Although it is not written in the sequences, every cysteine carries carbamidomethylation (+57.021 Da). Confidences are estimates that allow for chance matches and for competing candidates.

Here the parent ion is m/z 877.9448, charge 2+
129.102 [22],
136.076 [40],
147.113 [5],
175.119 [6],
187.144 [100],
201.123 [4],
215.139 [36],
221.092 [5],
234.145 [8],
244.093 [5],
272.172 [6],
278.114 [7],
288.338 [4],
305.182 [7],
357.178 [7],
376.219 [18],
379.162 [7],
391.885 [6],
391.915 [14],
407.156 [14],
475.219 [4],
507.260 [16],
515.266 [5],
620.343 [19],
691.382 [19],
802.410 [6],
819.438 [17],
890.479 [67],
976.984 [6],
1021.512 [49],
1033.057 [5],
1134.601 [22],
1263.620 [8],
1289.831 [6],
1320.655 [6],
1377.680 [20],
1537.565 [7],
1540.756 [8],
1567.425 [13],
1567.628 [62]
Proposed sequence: TIYGGELMAQALMAASK
Est. probability: 99%
Molecular formula: C76H127N19O24S2
Monoisotopic mass: 1753.8743 Da
Matched intensity: 76%
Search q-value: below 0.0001
From protein: Acyl-coenzyme A thioesterase 8 (A0A5K4F0G6)
Order not shown by the fragments: T1-I2, G5-E6
Assignments:
- 129.10: y1-H2O
- 136.08: imm. Y
- 147.11: y1
- 187.14: a2
- 215.14: b2
- 221.09: int. YG
- 234.15: y2
- 244.09: int. GGE
- 278.11: int. YGG
- 305.18: y3
- 357.18: int. GGEL
- 376.22: y4
- 407.16: int. YGGE
- 507.26: y5
- 620.34: y6
- 691.38: y7
- 802.41: y8-NH3
- 819.44: y8
- 890.48: y9
- 1021.51: y10
- 1134.60: y11
- 1320.66: y13
- 1377.68: y14
- 1540.76: y15

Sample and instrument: The specimen is from Schistosoma mansoni. Sample conditions: material: esophageal fragment; time: adult, 45 days after mouse infection. Protease: trypsin.